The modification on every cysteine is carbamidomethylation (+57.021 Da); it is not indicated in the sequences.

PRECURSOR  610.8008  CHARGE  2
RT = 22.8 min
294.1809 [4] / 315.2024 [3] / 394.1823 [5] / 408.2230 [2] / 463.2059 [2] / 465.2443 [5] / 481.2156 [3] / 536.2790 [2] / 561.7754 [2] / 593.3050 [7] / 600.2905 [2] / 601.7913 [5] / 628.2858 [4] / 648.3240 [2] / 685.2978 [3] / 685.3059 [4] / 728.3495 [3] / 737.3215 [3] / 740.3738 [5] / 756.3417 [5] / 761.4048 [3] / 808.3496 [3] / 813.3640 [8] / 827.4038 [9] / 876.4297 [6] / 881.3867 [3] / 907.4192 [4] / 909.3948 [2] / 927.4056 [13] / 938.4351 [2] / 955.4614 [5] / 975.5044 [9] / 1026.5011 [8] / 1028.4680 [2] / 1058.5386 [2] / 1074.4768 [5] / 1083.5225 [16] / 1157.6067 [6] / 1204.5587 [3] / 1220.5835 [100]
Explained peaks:
y2 294.1809
y3 408.2230
y4 465.2443
y5 536.2790
y6 593.3050
y7 740.3738
y8 827.4038
y9 955.4614
y10 1026.5011
y11 1083.5225
b4 394.1823
b5 481.2156
b6 628.2858
b7 685.3059
b8 756.3417
b9 813.3640
b10 927.4056
b11 1074.4768
y9-NH3 938.4351
b5-H2O 463.2059
b10-H2O 909.3948
a6 600.2905
a8 728.3495
p-H2O²⁺ 601.7913
p 1220.5835
Best match: HGAQSFGAGNFK
Match confidence: 99%
Alternative assignments: none
Modified residues: none
Elemental formula: C54H77N17O16
Calculated mass: 1219.5734 Da
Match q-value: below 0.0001
Protein match: 4-hydroxyphenylpyruvate dioxygenase (hppD, A0A3M7THX7)
Protein positions: 349-360
Species: Chryseobacterium nematophagum
Precursor neutral mass: 1219.587 Da
Order not shown by the fragments: none
Probably co-isolated: VM[Oxidation]VDLEDEKK, 2+, precursor 611.31. Ions: y5 648.3240, y6 761.4048, y7 876.4297, y8 975.5044

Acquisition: The sample under study is from Chryseobacterium nematophagum. Sample conditions: material: culture supernatant (secreted proteins); time: overnight culture; extract: TCA precipitation. The protease used was trypsin. Tandem mass spectra were obtained on timsTOF HT.